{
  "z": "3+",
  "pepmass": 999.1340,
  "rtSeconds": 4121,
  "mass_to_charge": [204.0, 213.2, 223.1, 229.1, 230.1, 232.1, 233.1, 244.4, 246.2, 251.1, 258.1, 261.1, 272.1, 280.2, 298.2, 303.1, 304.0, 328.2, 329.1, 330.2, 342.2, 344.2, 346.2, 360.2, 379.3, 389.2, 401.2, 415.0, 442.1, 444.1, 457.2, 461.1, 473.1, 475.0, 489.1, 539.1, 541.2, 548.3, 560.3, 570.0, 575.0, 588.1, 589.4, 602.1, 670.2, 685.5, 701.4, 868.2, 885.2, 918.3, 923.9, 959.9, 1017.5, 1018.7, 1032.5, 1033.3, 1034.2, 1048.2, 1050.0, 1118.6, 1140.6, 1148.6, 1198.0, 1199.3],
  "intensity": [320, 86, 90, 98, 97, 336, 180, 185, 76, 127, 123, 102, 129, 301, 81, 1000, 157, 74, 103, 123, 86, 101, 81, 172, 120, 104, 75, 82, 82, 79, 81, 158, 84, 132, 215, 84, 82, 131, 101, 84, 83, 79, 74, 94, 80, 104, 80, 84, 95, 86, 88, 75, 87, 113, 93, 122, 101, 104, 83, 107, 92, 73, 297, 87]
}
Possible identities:
1) C[+57.0215]AAWIDDVFAAFEETDHTNTLLDNVK, probability 99%
Formula: C132H195N33O45S | Precursor mass error: +3.2 ppm | Bonds covered: 12 of 25 | Measured neutral mass: 2994.380 Da
What each peak is: 303.1 -> b3 | 232.1 -> b2 | 204.0 -> a2 | 1198.0 -> y21^2+ | 489.1 -> b4 | 360.2 -> y3 | 461.1 -> a4 | 1033.3 -> y18^2+ | 229.1 -> y2-17 | 923.9 -> y16^2+ | 1017.5 -> y9 | 342.2 -> y3-18 | 457.2 -> y4-18 | 701.4 -> y6 | 588.1 -> y5 | 246.2 -> y2 | 959.9 -> y17^2+

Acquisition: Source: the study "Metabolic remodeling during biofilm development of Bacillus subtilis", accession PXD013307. The sample is from Bacillus subtilis subsp. subtilis NCIB 3610 = ATCC 6051 = DSM 10. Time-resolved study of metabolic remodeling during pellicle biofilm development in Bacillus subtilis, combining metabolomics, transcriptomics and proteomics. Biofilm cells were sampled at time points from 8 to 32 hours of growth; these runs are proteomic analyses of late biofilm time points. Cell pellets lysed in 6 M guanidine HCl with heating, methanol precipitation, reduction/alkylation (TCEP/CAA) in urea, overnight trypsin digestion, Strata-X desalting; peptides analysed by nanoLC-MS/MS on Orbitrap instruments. Sample conditions: strain: NCIB 3610; material: pellicle biofilm cells; time: 28 h. Proteins were subjected to digestion with trypsin. Peptides were fragmented with HCD. Expect fragment mass errors of up to 0.5 m/z.